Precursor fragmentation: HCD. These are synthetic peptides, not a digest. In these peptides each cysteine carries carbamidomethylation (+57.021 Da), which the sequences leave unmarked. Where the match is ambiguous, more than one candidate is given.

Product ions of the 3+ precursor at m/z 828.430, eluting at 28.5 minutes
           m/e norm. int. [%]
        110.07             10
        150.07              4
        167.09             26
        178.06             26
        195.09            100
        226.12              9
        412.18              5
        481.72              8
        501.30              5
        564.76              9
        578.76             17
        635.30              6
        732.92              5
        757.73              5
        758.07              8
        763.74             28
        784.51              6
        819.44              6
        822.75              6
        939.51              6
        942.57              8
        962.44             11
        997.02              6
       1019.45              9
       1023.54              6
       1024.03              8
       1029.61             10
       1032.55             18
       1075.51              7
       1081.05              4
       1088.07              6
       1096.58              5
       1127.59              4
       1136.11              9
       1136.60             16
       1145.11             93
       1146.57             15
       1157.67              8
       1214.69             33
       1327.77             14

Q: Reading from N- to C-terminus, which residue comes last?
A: Residue: lysine (K).

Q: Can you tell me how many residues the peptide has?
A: 25 residues in total.

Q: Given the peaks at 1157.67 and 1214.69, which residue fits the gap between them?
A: Observed 57.02, residue mass 57.02, matched to glycine (G).

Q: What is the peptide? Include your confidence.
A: GHPQADENLGHLGGASGTGTLLRPK
How sure: 99%
Runners-up: nothing close

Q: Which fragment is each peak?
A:
784.51 → y7
942.57 → y9
1029.61 → y10
1157.67 → y12
1214.69 → y13
1327.77 → y14
732.92 → y15^2
939.51 → y19^2
997.02 → y20^2
1032.55 → y21^2
1096.58 → y22^2
1145.11 → y23^2
763.74 → y23^3
195.09 → b2
962.44 → b9
481.72 → b9^2
1019.45 → b10
578.76 → b11^2
635.30 → b12^2
1023.54 → y21-H2O^2
1024.03 → y21-NH3^2
1088.07 → y22-NH3^2
1136.60 → y23-NH3^2
167.09 → a2
822.75 → precursor-NH3^3
226.12 → int. PQ
412.18 → int. PQAD
110.07 → imm H